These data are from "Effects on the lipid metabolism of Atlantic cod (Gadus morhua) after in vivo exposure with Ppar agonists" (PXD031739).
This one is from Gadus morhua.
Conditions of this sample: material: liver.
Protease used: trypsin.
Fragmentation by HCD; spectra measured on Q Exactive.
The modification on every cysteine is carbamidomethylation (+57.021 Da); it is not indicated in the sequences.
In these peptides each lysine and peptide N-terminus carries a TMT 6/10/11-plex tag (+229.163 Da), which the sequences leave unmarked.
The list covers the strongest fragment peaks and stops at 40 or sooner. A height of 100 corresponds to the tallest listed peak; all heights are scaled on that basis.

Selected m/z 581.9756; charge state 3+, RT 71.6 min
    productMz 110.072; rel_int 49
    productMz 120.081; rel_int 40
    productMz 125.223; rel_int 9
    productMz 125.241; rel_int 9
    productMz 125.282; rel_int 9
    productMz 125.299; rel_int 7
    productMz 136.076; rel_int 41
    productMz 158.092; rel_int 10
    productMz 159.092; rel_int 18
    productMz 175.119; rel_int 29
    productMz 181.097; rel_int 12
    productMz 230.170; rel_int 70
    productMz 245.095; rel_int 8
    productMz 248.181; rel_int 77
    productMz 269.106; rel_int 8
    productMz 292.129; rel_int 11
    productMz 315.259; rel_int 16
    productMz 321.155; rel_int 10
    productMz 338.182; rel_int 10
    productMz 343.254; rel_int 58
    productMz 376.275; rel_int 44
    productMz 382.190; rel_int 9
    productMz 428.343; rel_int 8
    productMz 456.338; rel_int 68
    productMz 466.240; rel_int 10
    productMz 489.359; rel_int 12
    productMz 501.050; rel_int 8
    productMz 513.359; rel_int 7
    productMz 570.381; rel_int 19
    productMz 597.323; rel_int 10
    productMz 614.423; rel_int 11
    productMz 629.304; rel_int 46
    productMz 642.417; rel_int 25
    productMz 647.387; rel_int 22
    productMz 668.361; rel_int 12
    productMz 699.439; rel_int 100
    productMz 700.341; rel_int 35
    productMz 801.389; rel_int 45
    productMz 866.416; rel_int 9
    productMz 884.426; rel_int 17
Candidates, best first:
- LLWGPM[+15.9949]TAYQYR | 0.99
Mods: oxidation on M6; Theoretical neutral mass: 1742.9017 Da; Measured neutral mass: 1742.905 Da; Order not fixed by the main ion series: P5-M6
Matched peaks: y1 +R = 175.119, y2 +Y = 338.182, y3 +Q = 466.240, y4 +Y = 629.304, y5 +A = 700.341, y6 +T = 801.389, b1 +L = 343.254, b2 +L = 456.338, b3 +W = 642.417, b4 +G = 699.439, y1-NH3 = 158.092, y2-NH3 = 321.155, y7-CH4SO = 884.426, a1 = 315.259, a2 = 428.343, a3 = 614.423, internal PM[+15.9949] = 245.095, internal YQ = 292.129, immonium Y = 136.076, immonium W = 159.092, tag ion = 230.170